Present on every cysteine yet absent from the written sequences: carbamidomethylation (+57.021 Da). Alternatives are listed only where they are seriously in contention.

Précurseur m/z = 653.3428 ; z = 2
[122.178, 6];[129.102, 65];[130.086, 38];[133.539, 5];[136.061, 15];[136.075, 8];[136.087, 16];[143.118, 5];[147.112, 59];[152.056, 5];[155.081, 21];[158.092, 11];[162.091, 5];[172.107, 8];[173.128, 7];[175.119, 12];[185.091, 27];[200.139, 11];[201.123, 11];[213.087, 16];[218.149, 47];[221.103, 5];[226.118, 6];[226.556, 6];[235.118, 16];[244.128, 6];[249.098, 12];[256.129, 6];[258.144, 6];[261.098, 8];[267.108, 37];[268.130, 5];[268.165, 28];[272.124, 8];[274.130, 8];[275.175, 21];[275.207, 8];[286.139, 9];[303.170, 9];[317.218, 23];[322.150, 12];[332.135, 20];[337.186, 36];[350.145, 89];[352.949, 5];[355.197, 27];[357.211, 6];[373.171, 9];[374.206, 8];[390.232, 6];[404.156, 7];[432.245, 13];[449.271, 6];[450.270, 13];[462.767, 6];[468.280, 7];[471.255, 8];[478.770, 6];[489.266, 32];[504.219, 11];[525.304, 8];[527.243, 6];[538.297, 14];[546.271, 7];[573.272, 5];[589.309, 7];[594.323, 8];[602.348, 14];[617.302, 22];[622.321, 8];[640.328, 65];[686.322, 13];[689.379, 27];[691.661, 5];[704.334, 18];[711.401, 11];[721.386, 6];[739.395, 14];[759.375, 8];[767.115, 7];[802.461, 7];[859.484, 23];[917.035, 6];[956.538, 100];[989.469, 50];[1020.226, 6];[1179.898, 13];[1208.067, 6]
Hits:
1. [+26.0157]-GEHPGLSIGDVAK - high, 90%
Modified residues: an acetaldehyde adduct on the N-terminus
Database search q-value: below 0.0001
Measured neutral mass: 1304.671 Da
Residues whose order the peaks leave open: G1-E2
Annotation:
y1-H2O 129.102
y1-NH3 130.086
y1 147.112
int. PG 155.081
a2 185.091
y2-H2O 200.139
y2-NH3 201.123
b2 213.087
y2 218.149
int. HP 235.118
int. EH-H2O 249.098
int. GLS 258.144
int. EH 267.108
int. PGL 268.165
int. GDV 272.124
int. IGD 286.139
y3 317.218
a3 322.150
b3-H2O 332.135
b3 350.145
int. PGLS 355.197
int. SIGD 373.171
y4 432.245
int. PGLSI 468.280
y5-H2O 471.255
y10++ 478.770
y5 489.266
b5 504.219
int. PGLSIG 525.304
y11-H2O++ 538.297
a6 589.309
y6 602.348
b6 617.302
b7-H2O 686.322
y7 689.379
b7 704.334
y8 802.461
y9 859.484
y10 956.538
b10 989.469

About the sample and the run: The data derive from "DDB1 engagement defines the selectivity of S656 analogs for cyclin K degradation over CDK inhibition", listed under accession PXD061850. Organism of origin: Homo sapiens. Sample conditions: strain: OCI-AML5; material: cells. Proteins were proteolysed with trypsin. The peptide ions were fragmented by HCD; the mass spectrometer was Q Exactive HF.